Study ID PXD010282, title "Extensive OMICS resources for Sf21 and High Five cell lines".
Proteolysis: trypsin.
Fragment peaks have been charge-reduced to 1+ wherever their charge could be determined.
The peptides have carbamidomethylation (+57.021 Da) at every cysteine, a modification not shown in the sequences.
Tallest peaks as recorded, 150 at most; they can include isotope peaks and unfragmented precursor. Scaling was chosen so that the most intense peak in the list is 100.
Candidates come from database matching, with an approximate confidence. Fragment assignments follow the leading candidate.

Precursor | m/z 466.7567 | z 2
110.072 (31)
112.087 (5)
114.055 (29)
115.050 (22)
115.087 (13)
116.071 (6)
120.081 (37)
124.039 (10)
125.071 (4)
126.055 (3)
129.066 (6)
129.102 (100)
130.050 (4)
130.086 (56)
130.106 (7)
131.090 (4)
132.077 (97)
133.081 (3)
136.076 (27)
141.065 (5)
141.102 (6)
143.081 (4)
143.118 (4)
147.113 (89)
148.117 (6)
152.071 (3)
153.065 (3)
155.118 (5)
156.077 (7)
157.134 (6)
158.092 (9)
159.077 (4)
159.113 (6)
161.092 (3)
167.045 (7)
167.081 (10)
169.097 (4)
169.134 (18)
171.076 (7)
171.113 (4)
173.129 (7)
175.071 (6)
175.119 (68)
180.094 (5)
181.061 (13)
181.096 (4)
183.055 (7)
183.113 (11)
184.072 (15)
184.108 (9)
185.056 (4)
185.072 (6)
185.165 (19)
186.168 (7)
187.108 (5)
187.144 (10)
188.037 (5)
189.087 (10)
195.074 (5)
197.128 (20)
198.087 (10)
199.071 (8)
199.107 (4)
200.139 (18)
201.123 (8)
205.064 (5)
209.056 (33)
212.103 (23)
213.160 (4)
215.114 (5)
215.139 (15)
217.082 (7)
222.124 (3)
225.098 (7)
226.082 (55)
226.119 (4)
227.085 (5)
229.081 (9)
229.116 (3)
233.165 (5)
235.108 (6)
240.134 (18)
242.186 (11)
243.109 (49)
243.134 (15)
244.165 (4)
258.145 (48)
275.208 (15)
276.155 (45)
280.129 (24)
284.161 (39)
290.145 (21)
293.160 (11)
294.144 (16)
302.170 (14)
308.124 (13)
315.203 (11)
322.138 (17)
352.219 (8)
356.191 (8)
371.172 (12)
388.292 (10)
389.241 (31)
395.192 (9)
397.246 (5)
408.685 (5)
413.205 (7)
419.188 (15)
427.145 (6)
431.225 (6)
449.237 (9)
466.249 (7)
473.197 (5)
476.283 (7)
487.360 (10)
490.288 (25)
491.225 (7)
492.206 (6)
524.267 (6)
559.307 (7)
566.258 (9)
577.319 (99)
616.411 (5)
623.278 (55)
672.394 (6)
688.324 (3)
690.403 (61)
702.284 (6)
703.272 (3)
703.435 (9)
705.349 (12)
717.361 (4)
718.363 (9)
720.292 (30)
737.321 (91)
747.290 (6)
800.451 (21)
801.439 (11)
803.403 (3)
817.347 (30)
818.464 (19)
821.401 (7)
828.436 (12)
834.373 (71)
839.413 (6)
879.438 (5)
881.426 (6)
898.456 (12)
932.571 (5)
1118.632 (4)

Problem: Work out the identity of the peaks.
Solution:
| m/z | ion |
|---|---|
| 147.113 | y1 |
| 276.155 | y2 |
| 389.241 | y3 |
| 490.288 | y4 |
| 577.319 | y5 |
| 690.403 | y6 |
| 818.464 | y7 |
| 243.109 | b2 |
| 356.191 | b3 |
| 129.102 | y1-18 |
| 130.086 | y1-17 |
| 258.145 | y2-18 |
| 559.307 | y5-18 |
| 672.394 | y6-18 |
| 800.451 | y7-18 |
| 801.439 | y7-17 |
| 225.098 | b2-18 |
| 226.082 | b2-17 |
| 215.114 | a2 |
| 284.161 | internal-LST-18 |
| 302.170 | internal-LST |
| 130.106 | y1-18+i |
| 131.090 | y1-17+i |
| 148.117 | y1+i |
| 227.085 | b2-17+i |

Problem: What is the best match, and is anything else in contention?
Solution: NQLSTLEK
Certainty: very high, 99%

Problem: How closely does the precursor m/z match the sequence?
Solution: theoretical_mz=466.7560; error=+1.5 ppm.

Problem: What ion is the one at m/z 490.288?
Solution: At m/z 490.288: y4, corresponding to the last 4 residues (TLEK), charge 1+.

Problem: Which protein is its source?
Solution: Nucleolar GTP-binding protein 2 (SFRICE_030106, A0A2H1WTS7, Spodoptera frugiperda), residues 887 to 894; the same sequence is also encoded elsewhere (other genes: 1).